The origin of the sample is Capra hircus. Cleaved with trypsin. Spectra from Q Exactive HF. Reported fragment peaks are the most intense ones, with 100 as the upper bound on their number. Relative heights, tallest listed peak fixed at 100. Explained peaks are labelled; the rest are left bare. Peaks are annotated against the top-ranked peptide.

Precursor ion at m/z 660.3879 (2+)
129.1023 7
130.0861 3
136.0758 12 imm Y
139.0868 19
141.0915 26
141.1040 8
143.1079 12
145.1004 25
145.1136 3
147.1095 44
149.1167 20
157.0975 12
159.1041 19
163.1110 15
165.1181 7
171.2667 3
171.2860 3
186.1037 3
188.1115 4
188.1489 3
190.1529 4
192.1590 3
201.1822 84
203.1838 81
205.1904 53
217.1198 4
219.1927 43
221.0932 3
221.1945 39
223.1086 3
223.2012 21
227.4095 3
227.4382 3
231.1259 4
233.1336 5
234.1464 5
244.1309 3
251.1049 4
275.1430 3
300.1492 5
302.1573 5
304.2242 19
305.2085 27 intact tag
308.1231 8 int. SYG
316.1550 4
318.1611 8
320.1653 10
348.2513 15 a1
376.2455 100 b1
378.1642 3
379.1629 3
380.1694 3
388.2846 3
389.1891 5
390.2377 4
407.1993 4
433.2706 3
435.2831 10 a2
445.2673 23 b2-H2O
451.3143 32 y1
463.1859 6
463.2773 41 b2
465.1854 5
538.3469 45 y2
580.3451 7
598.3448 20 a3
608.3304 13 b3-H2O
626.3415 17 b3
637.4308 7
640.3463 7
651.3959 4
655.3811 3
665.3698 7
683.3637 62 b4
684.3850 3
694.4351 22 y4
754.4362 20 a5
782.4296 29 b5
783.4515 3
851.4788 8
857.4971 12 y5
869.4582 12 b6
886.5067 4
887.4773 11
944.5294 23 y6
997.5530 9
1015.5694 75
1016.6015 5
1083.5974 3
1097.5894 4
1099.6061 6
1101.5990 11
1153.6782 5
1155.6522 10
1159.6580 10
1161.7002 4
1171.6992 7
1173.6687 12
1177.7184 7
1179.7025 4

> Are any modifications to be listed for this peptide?
Yes. Mods: an iTRAQ 8-plex tag on the N-terminus and an iTRAQ 8-plex tag on K7.

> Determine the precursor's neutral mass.
With 1.00728 as the proton mass, (m/z − 1.00728) × 2 = 1318.761 Da.

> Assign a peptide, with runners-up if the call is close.
[+304.2054]-ASYGVSK[+304.2054]
Probability: 0.99

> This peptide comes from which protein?
Heterogeneous nuclear ribonucleoprotein U (HNRNPU, A0A452DR33), residues 306 to 312; it is shared, with other genes numbering 1.